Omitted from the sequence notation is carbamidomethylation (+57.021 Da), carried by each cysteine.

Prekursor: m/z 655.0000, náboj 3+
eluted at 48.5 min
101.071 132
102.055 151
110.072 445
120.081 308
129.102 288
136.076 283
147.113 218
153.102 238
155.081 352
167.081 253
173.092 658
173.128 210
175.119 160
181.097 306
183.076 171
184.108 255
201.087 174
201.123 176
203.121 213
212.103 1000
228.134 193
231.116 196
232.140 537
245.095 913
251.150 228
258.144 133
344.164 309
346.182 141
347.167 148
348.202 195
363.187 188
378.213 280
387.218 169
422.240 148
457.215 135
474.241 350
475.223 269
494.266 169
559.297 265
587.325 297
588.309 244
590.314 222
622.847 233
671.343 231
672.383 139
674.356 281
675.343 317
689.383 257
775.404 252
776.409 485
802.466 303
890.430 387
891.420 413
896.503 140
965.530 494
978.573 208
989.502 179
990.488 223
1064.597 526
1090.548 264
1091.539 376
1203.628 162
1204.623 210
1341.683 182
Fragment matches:
101.071 imm. Q
102.055 a1
110.072 imm. H
173.092 a2
175.119 y1
183.076 b2-H2O
201.087 b2
232.140 y2
347.167 y3
348.202 int(PIH)
422.240 int(PNPI)
457.215 y4-H2O
475.223 y4
559.297 int(PNPIH)
588.309 y5
671.343 y12^2
672.383 int(PNPIHL)
675.343 y6
776.409 y14^2
891.420 y8
990.488 y9
1091.539 y10
1204.623 y11
1341.683 y12
Best hit: EAPNPIHLTVDTSLQN[+0.9840]GR (good)
Elemental formula: C83H135N25O30; Calculated monoisotopic mass: 1961.9807 Da; Mass error: -1.3 ppm; Source protein: Eukaryotic translation initiation factor 3 subunit F (EIF3F, O00303); Protein's organism: Homo sapiens; Order taken from the database: E1-A2, P3-N4, P5-I6, D11-T12
Likely also present: PM[+15.9949]VYLVNLSEK [z=2] - y1 147.113, b2 245.095, b3 344.164, y3 363.187, y5 590.314, y6 689.383, y7 802.466, y8 965.530, y9 1064.597

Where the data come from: This one is from Homo sapiens. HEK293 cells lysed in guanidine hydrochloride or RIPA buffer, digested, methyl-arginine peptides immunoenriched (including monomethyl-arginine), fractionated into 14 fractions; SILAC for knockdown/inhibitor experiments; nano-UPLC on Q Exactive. Conditions of this sample: strain: HEK293; material: cells; extract: total proteome; method: SILAC labelling; fraction: 02. Proteolysis was carried out with trypsin. Note that fragmentation was by HCD.